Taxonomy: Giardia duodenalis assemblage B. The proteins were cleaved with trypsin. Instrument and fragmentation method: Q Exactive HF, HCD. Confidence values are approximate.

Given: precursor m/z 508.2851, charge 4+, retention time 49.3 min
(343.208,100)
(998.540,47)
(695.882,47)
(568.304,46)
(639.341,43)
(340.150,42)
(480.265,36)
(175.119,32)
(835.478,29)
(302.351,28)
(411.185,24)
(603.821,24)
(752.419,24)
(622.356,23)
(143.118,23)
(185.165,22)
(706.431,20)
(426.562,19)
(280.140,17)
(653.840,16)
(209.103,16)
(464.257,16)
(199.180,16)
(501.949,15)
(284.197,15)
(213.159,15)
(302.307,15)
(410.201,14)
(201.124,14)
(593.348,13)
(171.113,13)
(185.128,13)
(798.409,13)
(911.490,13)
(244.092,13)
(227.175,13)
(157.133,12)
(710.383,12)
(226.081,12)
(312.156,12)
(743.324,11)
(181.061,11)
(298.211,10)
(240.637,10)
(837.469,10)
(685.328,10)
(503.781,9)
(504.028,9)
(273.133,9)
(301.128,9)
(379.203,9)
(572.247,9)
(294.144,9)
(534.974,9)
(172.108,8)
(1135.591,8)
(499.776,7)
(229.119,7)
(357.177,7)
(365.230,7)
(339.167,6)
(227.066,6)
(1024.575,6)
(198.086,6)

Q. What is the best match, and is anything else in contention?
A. QDLAVLLAAHYELLHPAR, 99%

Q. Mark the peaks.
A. 143.118: internal AV-CO; 157.133: internal LA-CO; 171.113: internal AV; 172.108: y3^2+; 175.119: y1; 185.128: internal LA; 185.165: internal VL-CO; 199.180: internal LL-CO; 201.124: internal DL-CO; 209.103: internal AH; 213.159: internal VL; 226.081: b2-H2O; 227.066: b2-NH3; 227.175: internal LL; 229.119: internal DL; 240.637: y4^2+; 244.092: b2; 273.133: internal HY-CO; 280.140: internal AAH; 284.197: internal LAV; 298.211: internal LLA; 301.128: internal HY; 339.167: b3-H2O; 340.150: b3-NH3; 343.208: y3; 357.177: b3; 379.203: y9^3+; 410.201: b4-H2O; 411.185: b4-NH3; 426.562: y11^3+; 464.257: y12^3+; 480.265: y4; 499.776: y8^2+; 501.949: y13^3+; 503.781: p-H2O^4+; 504.028: p-NH3^4+; 534.974: y14^3+; 568.304: y9^2+; 593.348: y5; 603.821: y10^2+; 622.356: b6-H2O; 639.341: y11^2+; 653.840: b12-H2O^2+; 695.882: y12^2+; 706.431: y6; 710.383: b13-H2O^2+; 752.419: y13^2+; 835.478: y7; 837.469: y15^2+; 998.540: y8; 1135.591: y9

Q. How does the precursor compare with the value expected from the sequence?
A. Expected m/z 508.2850; deviation +0.2 ppm.